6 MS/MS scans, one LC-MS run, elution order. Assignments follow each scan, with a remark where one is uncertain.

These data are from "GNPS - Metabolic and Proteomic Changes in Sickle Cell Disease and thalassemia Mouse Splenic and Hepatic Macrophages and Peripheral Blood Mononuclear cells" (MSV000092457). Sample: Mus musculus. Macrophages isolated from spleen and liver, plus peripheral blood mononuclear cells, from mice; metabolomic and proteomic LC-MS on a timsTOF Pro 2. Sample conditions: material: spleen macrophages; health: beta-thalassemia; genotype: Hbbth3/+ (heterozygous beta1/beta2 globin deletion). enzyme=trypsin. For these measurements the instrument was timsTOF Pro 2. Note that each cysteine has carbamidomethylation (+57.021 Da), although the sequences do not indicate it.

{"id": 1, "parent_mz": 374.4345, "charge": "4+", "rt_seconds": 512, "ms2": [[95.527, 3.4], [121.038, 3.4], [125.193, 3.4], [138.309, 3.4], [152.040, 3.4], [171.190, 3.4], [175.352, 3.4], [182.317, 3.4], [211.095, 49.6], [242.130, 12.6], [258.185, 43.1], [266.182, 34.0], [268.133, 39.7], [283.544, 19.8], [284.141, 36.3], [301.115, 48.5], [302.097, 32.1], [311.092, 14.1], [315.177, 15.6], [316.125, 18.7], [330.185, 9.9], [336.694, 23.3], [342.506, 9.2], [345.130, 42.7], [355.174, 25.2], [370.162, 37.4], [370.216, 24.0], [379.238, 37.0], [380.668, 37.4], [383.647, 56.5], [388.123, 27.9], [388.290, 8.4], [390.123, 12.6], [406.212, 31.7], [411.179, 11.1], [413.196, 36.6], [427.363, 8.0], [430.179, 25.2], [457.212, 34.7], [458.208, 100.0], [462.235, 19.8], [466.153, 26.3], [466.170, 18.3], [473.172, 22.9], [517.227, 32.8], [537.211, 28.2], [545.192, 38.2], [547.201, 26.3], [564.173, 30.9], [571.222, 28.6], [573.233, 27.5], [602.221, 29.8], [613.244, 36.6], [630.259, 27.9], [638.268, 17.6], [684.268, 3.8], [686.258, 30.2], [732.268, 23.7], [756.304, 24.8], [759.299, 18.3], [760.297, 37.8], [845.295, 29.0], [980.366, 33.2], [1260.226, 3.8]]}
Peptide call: no reliable match

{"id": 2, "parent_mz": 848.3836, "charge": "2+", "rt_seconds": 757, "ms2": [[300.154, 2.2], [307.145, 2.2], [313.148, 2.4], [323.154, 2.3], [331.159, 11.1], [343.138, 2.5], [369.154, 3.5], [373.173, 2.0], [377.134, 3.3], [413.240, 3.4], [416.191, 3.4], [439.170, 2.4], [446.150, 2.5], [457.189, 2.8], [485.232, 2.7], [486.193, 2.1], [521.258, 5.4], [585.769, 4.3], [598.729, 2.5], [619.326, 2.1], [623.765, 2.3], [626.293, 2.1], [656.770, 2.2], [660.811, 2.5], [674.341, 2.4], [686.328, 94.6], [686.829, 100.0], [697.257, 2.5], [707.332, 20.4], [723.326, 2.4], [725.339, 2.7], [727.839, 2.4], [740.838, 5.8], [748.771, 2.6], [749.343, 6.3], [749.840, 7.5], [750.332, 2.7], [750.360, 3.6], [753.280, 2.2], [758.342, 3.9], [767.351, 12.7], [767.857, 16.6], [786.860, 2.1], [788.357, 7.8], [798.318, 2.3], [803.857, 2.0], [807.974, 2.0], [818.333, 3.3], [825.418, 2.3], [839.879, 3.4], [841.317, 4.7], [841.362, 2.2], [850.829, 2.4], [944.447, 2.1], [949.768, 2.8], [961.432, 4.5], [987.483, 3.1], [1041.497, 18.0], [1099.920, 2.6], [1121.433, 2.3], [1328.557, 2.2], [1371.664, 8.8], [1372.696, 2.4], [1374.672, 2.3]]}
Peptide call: unidentified

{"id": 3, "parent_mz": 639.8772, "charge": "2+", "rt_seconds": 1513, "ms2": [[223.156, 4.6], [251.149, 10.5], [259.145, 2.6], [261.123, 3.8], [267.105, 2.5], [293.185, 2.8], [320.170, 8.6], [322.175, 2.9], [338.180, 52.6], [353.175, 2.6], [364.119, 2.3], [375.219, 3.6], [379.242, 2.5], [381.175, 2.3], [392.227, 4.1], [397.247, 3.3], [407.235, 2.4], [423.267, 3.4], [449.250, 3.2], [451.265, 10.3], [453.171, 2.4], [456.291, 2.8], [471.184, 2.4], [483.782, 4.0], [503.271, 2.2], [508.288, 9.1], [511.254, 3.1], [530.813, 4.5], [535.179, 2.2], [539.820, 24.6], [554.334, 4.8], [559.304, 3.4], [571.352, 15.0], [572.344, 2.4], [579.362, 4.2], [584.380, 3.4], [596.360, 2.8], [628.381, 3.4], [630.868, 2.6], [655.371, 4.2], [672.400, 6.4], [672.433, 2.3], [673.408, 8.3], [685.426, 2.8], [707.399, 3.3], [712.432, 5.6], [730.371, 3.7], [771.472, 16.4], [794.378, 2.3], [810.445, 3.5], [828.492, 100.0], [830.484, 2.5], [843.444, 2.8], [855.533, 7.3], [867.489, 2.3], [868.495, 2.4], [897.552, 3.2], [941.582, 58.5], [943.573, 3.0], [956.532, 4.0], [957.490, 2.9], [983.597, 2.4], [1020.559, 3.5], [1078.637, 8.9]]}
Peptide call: SLHLGVTPSVLR, 99%
Modifications: none
Formula: C57H99N17O16
Intensity explained: 72%
Bonds covered: 7 of 11
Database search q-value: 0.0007
Protein: Tripeptidyl-peptidase 1 (Tpp1, O89023)
Fragment matches:
- y8, 828.49
- y9, 941.58
- b3, 338.18
- y10^2+, 539.82
- y7, 771.47
- y5, 571.35
- LH internal, 251.15
- b4, 451.27
- b5, 508.29
- y10, 1078.64
- b3-H2O, 320.17
- y6, 672.40
- y5-NH3, 554.33
- LH-CO internal, 223.16
- y10-H2O^2+, 530.81
- y6-NH3, 655.37
- a4, 423.27
- PSVL internal, 397.25
- y11^2+, 596.36
- y4-H2O, 456.29
- precursor-H2O^2+, 630.87

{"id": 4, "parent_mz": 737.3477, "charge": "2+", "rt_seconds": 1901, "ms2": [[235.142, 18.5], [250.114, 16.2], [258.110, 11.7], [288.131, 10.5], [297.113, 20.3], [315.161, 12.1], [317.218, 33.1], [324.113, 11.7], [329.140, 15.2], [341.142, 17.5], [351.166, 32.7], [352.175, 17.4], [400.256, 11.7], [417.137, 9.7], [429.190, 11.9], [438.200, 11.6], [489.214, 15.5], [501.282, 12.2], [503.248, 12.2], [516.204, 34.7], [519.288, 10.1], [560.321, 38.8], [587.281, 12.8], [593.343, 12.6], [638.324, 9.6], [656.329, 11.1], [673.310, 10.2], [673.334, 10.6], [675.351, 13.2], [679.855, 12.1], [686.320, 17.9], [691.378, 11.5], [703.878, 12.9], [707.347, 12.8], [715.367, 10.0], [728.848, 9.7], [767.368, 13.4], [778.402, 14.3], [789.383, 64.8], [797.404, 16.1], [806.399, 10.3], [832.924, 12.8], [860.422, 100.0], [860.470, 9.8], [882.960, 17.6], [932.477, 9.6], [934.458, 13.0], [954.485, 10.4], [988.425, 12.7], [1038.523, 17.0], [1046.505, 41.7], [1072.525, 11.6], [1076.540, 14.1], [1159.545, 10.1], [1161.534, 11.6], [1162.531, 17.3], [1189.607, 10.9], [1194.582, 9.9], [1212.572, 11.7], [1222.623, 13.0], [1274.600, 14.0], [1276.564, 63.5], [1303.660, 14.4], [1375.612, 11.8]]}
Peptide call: SLNYW(+31.99)SNLLGM(+15.99)K, 30%
Fragment matches:
- y5-NH3, 560.32
- y3, 351.17
- b10-H2O, 1162.53
- y7, 778.40
- b3, 315.16
- y6, 691.38
- y9, 1159.55
- precursor-NH3^2+, 728.85
- y8-CH4SO, 932.48

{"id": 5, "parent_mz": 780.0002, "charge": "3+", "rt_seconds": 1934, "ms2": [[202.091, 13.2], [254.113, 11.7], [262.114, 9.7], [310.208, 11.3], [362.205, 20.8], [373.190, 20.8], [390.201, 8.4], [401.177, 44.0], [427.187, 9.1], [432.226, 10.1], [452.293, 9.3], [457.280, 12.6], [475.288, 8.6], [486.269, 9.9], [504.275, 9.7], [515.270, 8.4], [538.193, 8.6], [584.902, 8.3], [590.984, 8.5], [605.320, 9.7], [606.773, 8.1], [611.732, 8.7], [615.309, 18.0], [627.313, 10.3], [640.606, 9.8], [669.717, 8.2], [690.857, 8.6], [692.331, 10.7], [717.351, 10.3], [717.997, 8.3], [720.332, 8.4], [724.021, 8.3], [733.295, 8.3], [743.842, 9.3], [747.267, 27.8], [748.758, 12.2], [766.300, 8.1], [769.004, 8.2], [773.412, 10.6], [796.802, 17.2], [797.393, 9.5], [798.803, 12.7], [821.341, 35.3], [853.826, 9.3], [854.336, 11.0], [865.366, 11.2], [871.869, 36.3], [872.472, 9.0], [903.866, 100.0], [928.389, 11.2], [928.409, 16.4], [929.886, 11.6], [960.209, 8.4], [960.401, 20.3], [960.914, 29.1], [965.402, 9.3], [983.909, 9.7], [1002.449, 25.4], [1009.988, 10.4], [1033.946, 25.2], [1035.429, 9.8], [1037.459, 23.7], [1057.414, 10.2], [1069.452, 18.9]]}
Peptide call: EAAFLTIVCM(+15.99)EEMDDM(+31.99)EKK, 25%; EAAFLTIVCM(+15.99)EEM(+31.99)DDMEKK, 15%
The doubt is over which residue is modified.
Fragment matches, assuming the first:
- y14^2+, 903.87
- b4-H2O, 401.18
- y14-CH4SO^2+, 871.87
- y11^2+, 747.27
- y16^2+, 1033.95
- y17-CH4SO^2+, 1037.46
- FLT internal, 362.21
- IVC internal, 373.19
- y15^2+, 960.40
- y17^2+, 1069.45
- b6-H2O, 615.31
- y12^2+, 796.80
- y15-CH4SO^2+, 928.41
- b3-H2O, 254.11
- y7, 928.39
- y8, 1057.41
- FLTI internal, 475.29

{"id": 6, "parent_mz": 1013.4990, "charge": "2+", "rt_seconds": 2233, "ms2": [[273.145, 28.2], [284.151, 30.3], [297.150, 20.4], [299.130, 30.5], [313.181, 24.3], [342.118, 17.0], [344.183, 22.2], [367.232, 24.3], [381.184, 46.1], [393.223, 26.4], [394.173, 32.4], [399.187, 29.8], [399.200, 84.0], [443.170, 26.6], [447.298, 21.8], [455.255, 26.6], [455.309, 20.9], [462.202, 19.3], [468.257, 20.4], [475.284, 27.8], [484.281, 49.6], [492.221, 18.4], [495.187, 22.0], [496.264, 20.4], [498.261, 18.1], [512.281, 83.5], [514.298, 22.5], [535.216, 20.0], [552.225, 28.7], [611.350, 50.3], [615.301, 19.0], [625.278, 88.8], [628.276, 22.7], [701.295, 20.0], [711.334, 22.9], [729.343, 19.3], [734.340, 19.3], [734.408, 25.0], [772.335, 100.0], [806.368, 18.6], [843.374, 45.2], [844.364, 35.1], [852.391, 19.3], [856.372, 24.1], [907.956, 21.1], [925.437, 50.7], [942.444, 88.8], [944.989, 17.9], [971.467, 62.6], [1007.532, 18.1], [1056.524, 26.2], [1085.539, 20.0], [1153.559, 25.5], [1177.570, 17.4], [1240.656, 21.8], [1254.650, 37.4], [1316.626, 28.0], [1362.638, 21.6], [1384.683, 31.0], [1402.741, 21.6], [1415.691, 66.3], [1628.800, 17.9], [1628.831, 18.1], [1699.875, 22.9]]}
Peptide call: Q(-17.03)TETSLEAVLLETHPCSK, 30%
Fragment matches:
- b7, 772.34
- b6-H2O, 625.28
- b9, 942.44
- y8, 971.47
- b8, 843.37
- y11, 1254.65
- y3, 394.17
- b4, 443.17
- y6-H2O, 711.33
- y5, 628.28
- LET internal, 344.18
- y6, 729.34